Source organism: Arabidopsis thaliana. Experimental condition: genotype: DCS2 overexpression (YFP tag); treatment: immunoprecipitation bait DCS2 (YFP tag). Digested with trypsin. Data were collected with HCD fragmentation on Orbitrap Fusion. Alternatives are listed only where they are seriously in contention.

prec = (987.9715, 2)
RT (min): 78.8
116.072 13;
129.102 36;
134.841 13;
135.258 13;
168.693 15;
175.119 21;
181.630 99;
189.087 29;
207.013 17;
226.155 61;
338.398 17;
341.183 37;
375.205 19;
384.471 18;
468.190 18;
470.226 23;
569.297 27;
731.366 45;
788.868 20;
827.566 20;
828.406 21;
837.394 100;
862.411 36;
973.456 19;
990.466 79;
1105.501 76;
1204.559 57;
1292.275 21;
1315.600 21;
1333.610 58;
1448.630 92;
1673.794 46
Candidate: STLPKDEVDQMVQEAER
Reliability: 0.99
Close rivals: none in contention
Modified residues: none
Calculated mass: 1973.9364 Da
Intensity explained: 70%
Bond coverage: 11 of 16
Residues whose order the peaks leave open: S1-T2, V12-E16
Fragment ions: 837.39 y(14)^2, 1448.63 y(12), 990.47 y(8), 1105.50 y(9), 226.16 internal PK, 1333.61 y(11), 1204.56 y(10), 1673.79 y(14), 731.37 y(6), 341.18 internal PKD, 862.41 y(7), 189.09 b(2), 569.30 internal PKDEV, 470.23 internal PKDE, 175.12 y(1), 1315.60 y(11)-18, 788.87 y(13)^2